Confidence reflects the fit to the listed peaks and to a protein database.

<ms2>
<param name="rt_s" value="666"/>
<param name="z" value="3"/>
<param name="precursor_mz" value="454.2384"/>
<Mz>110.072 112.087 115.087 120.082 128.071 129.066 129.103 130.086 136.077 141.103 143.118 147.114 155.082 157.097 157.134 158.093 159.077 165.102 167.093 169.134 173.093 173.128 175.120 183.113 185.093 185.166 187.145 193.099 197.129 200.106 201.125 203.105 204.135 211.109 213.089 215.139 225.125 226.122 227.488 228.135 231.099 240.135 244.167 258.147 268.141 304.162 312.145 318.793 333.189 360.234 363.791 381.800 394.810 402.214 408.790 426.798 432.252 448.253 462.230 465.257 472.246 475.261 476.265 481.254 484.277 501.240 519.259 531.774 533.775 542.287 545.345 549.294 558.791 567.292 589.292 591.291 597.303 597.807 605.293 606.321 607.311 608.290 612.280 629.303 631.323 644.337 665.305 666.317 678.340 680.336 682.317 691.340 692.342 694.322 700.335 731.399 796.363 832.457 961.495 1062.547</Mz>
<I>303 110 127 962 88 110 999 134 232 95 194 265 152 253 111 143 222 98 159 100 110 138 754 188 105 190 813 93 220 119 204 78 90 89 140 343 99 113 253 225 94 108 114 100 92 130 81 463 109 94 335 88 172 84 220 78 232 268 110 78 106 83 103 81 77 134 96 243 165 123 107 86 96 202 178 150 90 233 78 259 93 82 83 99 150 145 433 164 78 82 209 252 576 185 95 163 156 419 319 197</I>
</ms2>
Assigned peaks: y_1 175.120, y_2 304.162, y_3 432.252, y_4 545.345, y_5 731.399, y_6 832.457, y_7 961.495, y_7^2 481.254, y_8 1062.547, y_8^2 531.774, y_9^2 567.292, y_10^3 402.214, y_11^2 631.323, b_2 157.097, b_3 228.135, y_1-NH3 158.093, y_7-H2O^2 472.246, y_9-NH3^2 558.791, a_2 129.103, R-NH3 immonium 112.087
Possible identities:
#1 VGAATETE[+57.0215]LKER	90%
Mods: carbamidomethylation on E8
Chemical formula: C56H97N17O22
Share of listed intensity explained: 26%
Cleavages seen: 11 of 11
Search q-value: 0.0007
Precursor neutral mass: 1359.693 Da
Order not fixed by the main ion series: none

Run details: Protein cleavage by trypsin. The peptide ions were fragmented by HCD; the mass spectrometer was Q Exactive HF.